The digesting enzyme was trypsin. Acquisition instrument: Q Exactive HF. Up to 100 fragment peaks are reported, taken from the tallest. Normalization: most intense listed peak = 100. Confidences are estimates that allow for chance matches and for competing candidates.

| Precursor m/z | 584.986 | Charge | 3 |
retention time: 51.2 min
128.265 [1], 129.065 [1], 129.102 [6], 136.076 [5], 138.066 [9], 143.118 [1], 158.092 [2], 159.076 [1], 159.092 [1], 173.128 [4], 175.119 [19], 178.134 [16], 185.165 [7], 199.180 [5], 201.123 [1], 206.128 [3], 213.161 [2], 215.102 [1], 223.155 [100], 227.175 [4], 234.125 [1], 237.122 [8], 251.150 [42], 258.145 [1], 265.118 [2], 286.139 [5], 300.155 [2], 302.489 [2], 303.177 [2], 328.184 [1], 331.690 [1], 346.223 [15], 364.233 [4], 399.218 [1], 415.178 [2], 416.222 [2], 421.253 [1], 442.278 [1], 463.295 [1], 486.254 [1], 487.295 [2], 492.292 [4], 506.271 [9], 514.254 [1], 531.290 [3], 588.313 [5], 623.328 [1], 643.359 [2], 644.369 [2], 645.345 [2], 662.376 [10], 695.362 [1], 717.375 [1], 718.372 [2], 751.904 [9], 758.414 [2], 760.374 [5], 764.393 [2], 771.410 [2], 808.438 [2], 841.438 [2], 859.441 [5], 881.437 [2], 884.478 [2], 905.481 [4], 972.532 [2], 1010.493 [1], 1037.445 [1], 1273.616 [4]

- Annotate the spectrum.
  158.092: y1-NH3
175.119: y1
185.165: internal LV-CO
199.180: internal IL-CO
213.161: internal LV
215.102: internal VD
223.155: a2
227.175: internal IL
251.150: b2
300.155: internal GQ(+0.98)L
331.690: y5++
346.223: b3-H2O
364.233: b3
463.295: b4
506.271: y4
588.313: y10++
644.369: y5-H2O
645.345: y5-NH3
662.376: y5
695.362: y12++
751.904: y13++
760.374: y6-NH3
764.393: b7
808.438: y14++
859.441: y7-NH3
972.532: y8-NH3
1273.616: y11-NH3

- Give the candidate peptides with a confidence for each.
  HILVDGQ(+0.98)LVDRPSFR
How sure: high

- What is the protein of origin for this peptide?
  Small ribosomal subunit protein uS4 (rpsD, A0A147ESQ4, Microbacterium testaceum), residues 121 to 135 (not unique: other genes encoding it, 1).

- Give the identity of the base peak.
  m/z 223.155 is due to a2, that is, the first 2 residues (HI), charge 1+, minus CO.